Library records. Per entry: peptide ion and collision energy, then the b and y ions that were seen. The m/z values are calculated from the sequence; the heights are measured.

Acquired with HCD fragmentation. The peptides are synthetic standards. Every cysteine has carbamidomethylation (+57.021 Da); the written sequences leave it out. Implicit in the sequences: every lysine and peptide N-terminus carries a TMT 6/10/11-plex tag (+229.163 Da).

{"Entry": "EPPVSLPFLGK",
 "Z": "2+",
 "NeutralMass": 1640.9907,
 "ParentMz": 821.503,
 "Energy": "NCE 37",
 "peaks": [[359.213,0.70,"b1"],[376.276,0.09,"y1"],[395.755,0.02,"y5²⁺"],[433.297,0.24,"y2"],[456.266,0.12,"b2"],[546.381,0.13,"y3"],[553.318,0.01,"b3"],[593.873,0.03,"y9²⁺"],[642.400,0.56,"y10²⁺"],[652.387,0.08,"b4"],[693.450,0.06,"y4"],[739.419,0.17,"b5"],[790.502,1.00,"y5"],[852.503,0.14,"b6"],[903.586,0.10,"y6"],[990.619,0.17,"y7"],[1089.687,0.05,"y8"],[1096.624,0.03,"b8"],[1186.740,0.10,"y9"],[1209.708,0.02,"b9"],[1266.729,0.02,"b10"],[1283.792,0.35,"y10"]]}

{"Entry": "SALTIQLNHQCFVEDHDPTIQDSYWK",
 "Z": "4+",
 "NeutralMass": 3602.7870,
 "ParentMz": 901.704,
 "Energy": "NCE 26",
 "peaks": [[376.276,0.37,"y1"],[562.355,0.48,"y2"],[602.371,0.07,"b4"],[604.353,0.14,"b9²⁺"],[668.383,0.15,"b10²⁺"],[683.864,0.49,"y9²⁺"],[725.418,0.21,"y3"],[741.377,0.17,"y10²⁺"],[746.699,1.00,"b17³⁺"],[748.398,0.11,"b11²⁺"],[779.049,0.06,"b18³⁺"],[809.907,0.09,"y11²⁺"],[812.450,0.33,"y4"],[812.732,0.30,"b19³⁺"],[843.514,0.09,"b6"],[850.427,0.26,"b20³⁺"],[867.420,0.12,"y12²⁺"],[871.466,0.15,"b13²⁺"],[927.477,0.42,"y5"],[931.455,0.46,"b22³⁺"],[935.988,0.17,"b14²⁺"],[960.466,0.17,"b23³⁺"],[993.501,0.25,"b15²⁺"],[1014.820,0.15,"b24³⁺"],[1055.536,0.54,"y6"],[1062.031,0.10,"b16²⁺"],[1070.641,0.09,"b8"],[1119.544,0.56,"b17²⁺"],[1168.620,0.09,"y7"],[1366.720,0.17,"y9"]]}

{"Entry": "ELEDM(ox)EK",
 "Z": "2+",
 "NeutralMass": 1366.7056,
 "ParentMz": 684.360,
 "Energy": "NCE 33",
 "peaks": [[359.213,0.02,"b1"],[376.276,0.02,"y1"],[472.297,0.01,"b2"],[601.339,0.01,"b3"],[652.354,1.00,"y3"],[716.366,0.04,"b4"]]}

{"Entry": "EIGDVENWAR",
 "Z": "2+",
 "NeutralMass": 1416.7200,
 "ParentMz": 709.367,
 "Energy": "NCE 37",
 "peaks": [[175.119,0.68,"y1"],[246.156,0.10,"y2"],[359.213,0.75,"b1"],[432.235,0.10,"y3"],[472.297,0.21,"b2"],[529.318,0.07,"b3"],[546.278,0.41,"y4"],[644.345,1.00,"b4"],[675.321,0.07,"y5"],[743.414,0.32,"b5"],[774.389,0.88,"y6"],[872.456,0.42,"b6"],[889.416,0.07,"y7"],[946.438,0.30,"y8"],[986.499,0.55,"b7"],[1059.522,0.37,"y9"],[1172.578,0.07,"b8"]]}

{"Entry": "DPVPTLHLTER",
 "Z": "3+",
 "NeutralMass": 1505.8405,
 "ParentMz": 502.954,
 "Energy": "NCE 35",
 "peaks": [[175.119,1.00,"y1"],[328.180,0.50,"y5²⁺"],[345.197,0.92,"b1"],[405.209,0.33,"y3"],[442.250,0.42,"b2"],[483.772,0.17,"y8²⁺"],[518.293,0.67,"y4"],[541.318,0.92,"b3"],[581.833,0.33,"y10²⁺"],[655.352,0.58,"y5"],[739.419,0.25,"b5"],[768.436,0.17,"y6"],[852.503,0.17,"b6"],[869.484,0.08,"y7"],[966.537,0.17,"y8"]]}

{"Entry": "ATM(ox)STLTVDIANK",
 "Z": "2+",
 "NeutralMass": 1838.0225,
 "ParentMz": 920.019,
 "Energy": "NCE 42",
 "peaks": [[301.207,1.00,"b1"],[376.276,0.82,"y1"],[402.255,0.68,"b2"],[490.319,0.57,"y2"],[549.290,0.06,"b3"],[561.356,0.55,"y3"],[636.322,0.05,"b4"],[674.440,0.51,"y4"],[737.370,0.06,"b5"],[789.467,0.24,"y5"],[850.454,0.03,"b6"],[888.535,0.22,"y6"],[951.502,0.02,"b7"],[989.583,0.11,"y7"],[1165.597,0.04,"b9"],[1203.715,0.06,"y9"],[1290.747,0.02,"y10"]]}